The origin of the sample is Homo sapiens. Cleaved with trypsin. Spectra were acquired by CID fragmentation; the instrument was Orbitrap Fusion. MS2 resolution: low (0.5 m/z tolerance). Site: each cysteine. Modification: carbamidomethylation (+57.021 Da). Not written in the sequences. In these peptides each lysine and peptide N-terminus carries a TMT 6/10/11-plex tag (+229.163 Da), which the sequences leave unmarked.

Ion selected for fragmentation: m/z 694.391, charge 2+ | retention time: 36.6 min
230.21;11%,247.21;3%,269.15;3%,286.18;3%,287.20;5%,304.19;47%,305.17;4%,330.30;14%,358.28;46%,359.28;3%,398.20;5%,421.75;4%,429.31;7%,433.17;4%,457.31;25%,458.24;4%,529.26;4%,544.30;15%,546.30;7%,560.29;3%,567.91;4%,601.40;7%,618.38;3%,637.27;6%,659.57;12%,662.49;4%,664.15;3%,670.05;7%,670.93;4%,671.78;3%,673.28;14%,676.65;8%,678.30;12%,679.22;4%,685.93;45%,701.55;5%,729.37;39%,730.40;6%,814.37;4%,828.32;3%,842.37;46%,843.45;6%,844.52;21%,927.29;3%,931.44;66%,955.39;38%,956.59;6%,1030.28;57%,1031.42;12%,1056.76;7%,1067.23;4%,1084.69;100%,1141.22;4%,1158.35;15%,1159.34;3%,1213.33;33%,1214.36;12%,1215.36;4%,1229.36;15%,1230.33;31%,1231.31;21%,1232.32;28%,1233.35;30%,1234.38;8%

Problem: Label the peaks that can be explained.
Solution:
286.18	y2-H2O
287.20	y2-NH3
304.19	y2
330.30	a1 or y5²⁺
358.28	b1
359.28	b1 13C
429.31	a2
433.17	y3
457.31	b2
458.24	b2 13C
529.26	y4-NH3
544.30	b3
546.30	y4
601.40	b4
659.57	y5
729.37	b5
730.40	b5 13C
842.37	b6
843.45	b6 13C
844.52	y7
931.44	y8
955.39	b7
1030.28	y9
1031.42	y9 13C
1084.69	b8

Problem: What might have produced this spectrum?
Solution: QVSGQLLEER - confident, 99%

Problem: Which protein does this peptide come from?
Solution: Mitotic spindle assembly checkpoint protein MAD1 (MAD1L1, Q9Y6D9), residues 375 to 384.

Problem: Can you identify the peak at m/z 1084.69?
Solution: Identity of m/z 1084.69: b8 - the first 8 residues (QVSGQLLE), charge 1+.

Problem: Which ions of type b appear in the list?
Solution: b1, b2, b3, b4, b5, b6, b7 and b8.

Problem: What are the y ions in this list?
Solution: y2, y3, y4, y5, y7, y8 and y9.